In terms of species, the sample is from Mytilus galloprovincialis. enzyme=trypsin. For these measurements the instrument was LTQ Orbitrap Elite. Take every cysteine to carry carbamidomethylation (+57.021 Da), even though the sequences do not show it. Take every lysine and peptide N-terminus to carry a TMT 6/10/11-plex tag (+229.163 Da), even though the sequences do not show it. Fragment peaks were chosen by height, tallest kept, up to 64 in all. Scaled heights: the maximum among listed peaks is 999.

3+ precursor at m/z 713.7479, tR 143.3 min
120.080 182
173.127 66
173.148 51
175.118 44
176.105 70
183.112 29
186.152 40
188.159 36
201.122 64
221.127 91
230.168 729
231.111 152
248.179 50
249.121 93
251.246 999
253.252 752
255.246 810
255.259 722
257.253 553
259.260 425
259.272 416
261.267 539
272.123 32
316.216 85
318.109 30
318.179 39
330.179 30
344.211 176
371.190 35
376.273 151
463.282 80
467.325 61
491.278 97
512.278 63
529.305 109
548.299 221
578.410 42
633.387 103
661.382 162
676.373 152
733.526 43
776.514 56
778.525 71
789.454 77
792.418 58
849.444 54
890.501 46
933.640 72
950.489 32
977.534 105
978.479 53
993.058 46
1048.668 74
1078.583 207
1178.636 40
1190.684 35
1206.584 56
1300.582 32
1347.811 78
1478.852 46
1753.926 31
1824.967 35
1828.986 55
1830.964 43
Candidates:
1. NFGIMGEIDSLKK - 0.99
Molecular formula: C88[13C]12H166N19[15N]3O26S | Calculated mass: 2138.2378 Da | Precursor error: -7.4 ppm | Share of listed intensity explained: 26% | Bond coverage: 11 of 12 | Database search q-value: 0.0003 | Neutral mass: 2138.222 Da | Residues whose order the peaks leave open: S10-L11
Assignments: y1 (376.273), y2 (733.526), y4 (933.640), y4^2 (467.325), y5 (1048.668), y8 (1347.811), y9 (1478.852), b1 (344.211), b2 (491.278), b3 (548.299), b4 (661.382), b5 (792.418), b6 (849.444), b7 (978.479), b9 (1206.584), a1 (316.216), a2 (463.282), a4 (633.387), a7 (950.489), immonium F (120.080), whole tag (230.168)